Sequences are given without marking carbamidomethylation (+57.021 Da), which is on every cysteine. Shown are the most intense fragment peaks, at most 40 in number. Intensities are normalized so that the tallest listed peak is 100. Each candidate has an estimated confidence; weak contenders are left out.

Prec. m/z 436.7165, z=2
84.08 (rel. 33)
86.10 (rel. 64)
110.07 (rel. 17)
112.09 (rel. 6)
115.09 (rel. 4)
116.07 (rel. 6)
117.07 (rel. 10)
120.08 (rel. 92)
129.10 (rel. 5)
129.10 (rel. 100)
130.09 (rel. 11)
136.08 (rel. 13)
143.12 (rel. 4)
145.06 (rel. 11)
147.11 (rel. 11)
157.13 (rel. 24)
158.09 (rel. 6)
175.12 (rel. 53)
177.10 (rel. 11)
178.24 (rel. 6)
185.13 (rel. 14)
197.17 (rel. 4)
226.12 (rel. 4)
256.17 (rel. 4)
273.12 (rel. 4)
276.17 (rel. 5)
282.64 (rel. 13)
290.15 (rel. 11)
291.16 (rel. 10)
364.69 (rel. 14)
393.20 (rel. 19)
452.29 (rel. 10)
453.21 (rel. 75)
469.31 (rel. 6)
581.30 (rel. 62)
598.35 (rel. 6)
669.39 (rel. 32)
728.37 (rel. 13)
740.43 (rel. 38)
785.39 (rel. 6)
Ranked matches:
#1 SGFKYDR, near certain
Chemical formula: C39H57N11O12 | Precursor error: -0.4 ppm | Backbone bonds with an ion: 6 of 6 | Observed mass: 871.418 Da | Stretches of unproven order: none
Explained peaks: {"84.08": "imm K-NH3", "112.09": "imm R-NH3", "117.07": "a2", "120.08": "imm F", "136.08": "imm Y", "145.06": "b2", "158.09": "y1-NH3", "175.12": "y1", "273.12": "y2-NH3", "276.17": "int(FK)", "282.64": "y4-NH3 2+", "290.15": "y2", "291.16": "y4 2+", "364.69": "y5 2+", "393.20": "y6 2+", "453.21": "y3", "581.30": "y4", "728.37": "y5", "785.39": "y6"}

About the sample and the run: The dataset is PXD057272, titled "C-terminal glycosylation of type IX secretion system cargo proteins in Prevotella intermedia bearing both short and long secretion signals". Sample species: Prevotella intermedia ATCC 25611 = DSM 20706. Digestion: trypsin. Acquisition instrument: Orbitrap Fusion Lumos.